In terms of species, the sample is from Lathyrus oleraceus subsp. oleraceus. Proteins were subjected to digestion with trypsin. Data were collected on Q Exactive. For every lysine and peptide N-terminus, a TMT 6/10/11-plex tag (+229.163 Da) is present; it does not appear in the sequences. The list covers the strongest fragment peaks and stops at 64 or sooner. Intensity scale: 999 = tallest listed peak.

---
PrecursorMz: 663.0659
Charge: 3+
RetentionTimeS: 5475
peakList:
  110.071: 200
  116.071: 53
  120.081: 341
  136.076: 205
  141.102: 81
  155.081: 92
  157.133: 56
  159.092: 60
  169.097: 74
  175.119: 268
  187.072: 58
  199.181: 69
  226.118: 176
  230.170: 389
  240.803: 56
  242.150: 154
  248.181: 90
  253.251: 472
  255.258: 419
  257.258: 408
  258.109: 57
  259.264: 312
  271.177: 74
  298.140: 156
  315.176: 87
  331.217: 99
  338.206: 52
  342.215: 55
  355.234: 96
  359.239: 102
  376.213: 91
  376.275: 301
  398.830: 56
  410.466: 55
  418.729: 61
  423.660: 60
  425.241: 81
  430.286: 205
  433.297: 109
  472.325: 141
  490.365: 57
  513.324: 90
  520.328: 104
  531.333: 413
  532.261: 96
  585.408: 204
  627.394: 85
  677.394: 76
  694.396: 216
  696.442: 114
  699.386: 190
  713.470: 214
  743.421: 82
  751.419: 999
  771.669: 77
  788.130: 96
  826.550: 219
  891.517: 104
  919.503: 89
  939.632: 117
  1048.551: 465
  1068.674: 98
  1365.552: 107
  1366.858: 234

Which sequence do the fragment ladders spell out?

A precursor at m/z 663.0659 with charge 3+ means a neutral mass of 1986.176 Da.

y series | from C-terminus | start H2O + H+ (19.018):
y1 175.119: +156.101 = R
y3 359.239: +184.120 = tentatively A + L/I, order unknown
y4 472.325: +113.086 = L/I
y5 585.408: +113.083 = L/I
y6 713.470: +128.062 = Q
y7 826.550: +113.080 = L/I
y8 939.632: +113.082 = L/I
y9 1068.674: +129.042 = E
What is left from the last y ion to MH+: 918.51 = a gap, left open

b-ion series, N-terminus onward, starting at 1.007 (a proton):
b1 331.217: +330.210 = T with the terminal +229.16
b2 430.286: +99.069 = V
b3 531.333: +101.047 = T
b4 694.396: +163.063 = Y
b5 751.419: +57.023 = G
b7 919.503: +168.084 = tentatively A + P, order unknown
b8 1048.551: +129.048 = E

Putting the steps together: TVTYG<gap 168.084>ELLQLL<gap 184.120>R. This is not a full sequence. L stands for leucine or isoleucine, which have the same mass.

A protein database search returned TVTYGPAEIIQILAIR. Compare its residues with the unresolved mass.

The gap of 168.084 is PA, calculated 168.090.
The gap of 184.120 is AI, calculated 184.121.
The peptide's calculated mass is 1986.172 Da.

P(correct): 99%
Fragment annotation: 136.076 = immonium Y, 141.102 = int PA-28, 155.081 = int GP, 169.097 = int PA, 175.119 = y1, 226.118 = int GPA, 230.170 = tag ion, 242.150 = int IQ, 271.177 = y2-17, 298.140 = int PAE, 331.217 = b1, 342.215 = y3-17, 355.234 = int IIQ, 359.239 = y3, 430.286 = b2, 472.325 = y4, 513.324 = b3-18, 531.333 = b3, 585.408 = y5, 694.396 = b4, 696.442 = y6-17, 713.470 = y6, 751.419 = b5, 826.550 = y7, 891.517 = a7, 919.503 = b7, 939.632 = y8, 1048.551 = b8, 1068.674 = y9